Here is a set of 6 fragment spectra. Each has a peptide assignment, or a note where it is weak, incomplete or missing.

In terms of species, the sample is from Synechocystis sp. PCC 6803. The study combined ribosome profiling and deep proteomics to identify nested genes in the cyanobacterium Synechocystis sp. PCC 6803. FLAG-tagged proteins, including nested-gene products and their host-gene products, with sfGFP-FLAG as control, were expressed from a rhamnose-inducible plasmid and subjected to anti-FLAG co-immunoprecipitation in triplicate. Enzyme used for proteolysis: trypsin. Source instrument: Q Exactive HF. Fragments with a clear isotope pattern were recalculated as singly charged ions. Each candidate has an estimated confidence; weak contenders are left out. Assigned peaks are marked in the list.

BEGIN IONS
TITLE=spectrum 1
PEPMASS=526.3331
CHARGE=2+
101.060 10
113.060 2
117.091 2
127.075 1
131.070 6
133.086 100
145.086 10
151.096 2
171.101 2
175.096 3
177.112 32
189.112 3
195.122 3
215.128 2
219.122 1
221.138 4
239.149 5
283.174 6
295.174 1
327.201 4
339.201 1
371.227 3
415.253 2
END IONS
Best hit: unassigned
Precursor neutral mass: 1050.652 Da

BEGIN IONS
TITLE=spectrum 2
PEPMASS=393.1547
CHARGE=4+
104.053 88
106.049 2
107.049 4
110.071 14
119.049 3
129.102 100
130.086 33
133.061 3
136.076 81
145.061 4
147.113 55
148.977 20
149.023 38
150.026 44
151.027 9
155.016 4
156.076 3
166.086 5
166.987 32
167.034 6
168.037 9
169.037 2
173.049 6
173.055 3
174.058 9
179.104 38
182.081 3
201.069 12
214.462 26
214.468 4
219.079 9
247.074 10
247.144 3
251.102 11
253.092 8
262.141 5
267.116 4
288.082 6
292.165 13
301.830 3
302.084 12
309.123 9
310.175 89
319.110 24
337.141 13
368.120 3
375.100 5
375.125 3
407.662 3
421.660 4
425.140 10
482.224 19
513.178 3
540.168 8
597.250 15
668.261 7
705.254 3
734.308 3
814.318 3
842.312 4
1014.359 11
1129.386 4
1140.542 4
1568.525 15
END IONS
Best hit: unassigned
Precursor neutral mass: 1568.590 Da

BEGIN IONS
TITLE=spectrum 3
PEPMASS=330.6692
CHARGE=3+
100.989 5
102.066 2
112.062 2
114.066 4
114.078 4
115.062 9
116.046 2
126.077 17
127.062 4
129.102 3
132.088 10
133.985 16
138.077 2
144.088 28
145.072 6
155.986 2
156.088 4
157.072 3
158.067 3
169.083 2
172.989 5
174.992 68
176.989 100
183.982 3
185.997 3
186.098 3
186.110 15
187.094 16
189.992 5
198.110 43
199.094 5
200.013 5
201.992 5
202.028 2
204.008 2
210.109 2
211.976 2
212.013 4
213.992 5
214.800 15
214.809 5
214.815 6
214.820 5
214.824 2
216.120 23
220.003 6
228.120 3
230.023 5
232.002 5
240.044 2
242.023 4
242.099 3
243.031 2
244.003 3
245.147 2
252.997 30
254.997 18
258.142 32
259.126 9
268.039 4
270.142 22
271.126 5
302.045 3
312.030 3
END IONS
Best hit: no confident match
Precursor neutral mass: 988.986 Da

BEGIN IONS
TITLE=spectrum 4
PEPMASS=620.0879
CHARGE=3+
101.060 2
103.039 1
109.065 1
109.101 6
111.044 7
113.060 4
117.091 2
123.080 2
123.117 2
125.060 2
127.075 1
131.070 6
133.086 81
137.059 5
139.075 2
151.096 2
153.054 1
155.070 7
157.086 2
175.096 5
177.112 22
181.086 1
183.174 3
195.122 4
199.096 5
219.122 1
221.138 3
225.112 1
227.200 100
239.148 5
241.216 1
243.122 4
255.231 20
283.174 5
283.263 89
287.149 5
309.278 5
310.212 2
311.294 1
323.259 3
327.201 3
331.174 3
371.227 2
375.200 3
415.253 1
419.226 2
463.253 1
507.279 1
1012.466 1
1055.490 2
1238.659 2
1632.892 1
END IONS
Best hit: no reliable match
Precursor neutral mass: 1857.242 Da

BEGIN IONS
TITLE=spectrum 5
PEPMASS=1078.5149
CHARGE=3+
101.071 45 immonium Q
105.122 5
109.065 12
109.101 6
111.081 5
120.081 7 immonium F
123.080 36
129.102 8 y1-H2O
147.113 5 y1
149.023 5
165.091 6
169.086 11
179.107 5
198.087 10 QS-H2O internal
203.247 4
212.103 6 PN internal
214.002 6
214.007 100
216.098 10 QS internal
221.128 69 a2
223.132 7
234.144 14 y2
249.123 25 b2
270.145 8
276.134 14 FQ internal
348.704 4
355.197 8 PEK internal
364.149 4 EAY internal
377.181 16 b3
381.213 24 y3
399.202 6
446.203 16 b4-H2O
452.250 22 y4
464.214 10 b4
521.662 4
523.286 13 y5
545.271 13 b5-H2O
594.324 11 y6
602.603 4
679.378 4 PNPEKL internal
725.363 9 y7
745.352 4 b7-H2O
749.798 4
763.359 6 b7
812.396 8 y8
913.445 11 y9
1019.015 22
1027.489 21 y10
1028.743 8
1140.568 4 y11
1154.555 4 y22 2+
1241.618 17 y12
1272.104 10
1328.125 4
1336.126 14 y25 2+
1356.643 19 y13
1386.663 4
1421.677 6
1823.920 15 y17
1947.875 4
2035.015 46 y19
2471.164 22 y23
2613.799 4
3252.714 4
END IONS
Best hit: TFQSVEAYASDPNPEKLDTINTSMAAAFSK, 0.99
Elemental formula: C141H217N35O50S
Monoisotopic mass: 3232.5234 Da
Bond coverage: 21 of 29
Precursor neutral mass: 3232.523 Da
Residues whose order the peaks leave open: T1-F2, E6-A7, A9-D11, P12-N13, P14-L17

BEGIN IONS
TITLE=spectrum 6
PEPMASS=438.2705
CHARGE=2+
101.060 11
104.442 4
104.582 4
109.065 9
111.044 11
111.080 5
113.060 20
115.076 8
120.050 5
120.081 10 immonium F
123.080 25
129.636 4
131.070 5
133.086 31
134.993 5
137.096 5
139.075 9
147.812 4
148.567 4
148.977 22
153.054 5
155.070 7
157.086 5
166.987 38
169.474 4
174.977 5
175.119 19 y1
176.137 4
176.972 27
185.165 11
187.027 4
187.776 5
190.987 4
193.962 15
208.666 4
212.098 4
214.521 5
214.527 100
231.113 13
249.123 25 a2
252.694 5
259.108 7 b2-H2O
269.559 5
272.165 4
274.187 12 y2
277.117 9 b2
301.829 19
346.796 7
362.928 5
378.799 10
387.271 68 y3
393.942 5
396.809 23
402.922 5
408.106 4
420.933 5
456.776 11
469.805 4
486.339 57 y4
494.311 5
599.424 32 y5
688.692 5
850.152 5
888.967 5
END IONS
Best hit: EFLVLVR, 0.90
Elemental formula: C42H70N10O10
Monoisotopic mass: 874.5276 Da
Bond coverage: 5 of 6
Precursor neutral mass: 874.526 Da
Residues whose order the peaks leave open: E1-F2